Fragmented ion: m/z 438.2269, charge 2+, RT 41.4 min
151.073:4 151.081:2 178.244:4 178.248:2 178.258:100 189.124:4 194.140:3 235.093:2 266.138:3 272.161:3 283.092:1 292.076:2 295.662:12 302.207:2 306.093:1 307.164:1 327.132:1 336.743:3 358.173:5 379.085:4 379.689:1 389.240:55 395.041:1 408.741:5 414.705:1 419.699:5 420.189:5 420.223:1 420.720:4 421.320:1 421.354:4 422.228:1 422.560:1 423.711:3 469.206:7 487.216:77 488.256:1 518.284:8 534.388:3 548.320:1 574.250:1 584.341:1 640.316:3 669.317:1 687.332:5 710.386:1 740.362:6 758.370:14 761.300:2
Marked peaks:
189.124,y2
302.207,y3
389.240,y4
518.284,y5
358.173,b4
487.216,b5
574.250,b6
687.332,b7
758.370,b8
469.206,b5-H2O
669.317,b7-H2O
740.362,b8-H2O
272.161,internal-SLA
ID: GQTAESLAV
Match probability: 0.99
Modifications: none | Molecular formula: C36H62N10O15 | Error: -0.4 ppm | Matched intensity: 49% | Bonds covered: 5 of 8 | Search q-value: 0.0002 | Species: Homo sapiens

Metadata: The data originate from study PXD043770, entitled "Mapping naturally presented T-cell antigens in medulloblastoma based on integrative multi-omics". The sample was taken from Homo sapiens. Sample conditions: material: brain tumor tissue; clinical group: medulloblastoma; extract: HLA class I immunoprecipitation (W6/32). The peptides were analyzed without enzymatic digestion. MS2 spectra: CID, acquired on Orbitrap Fusion Lumos.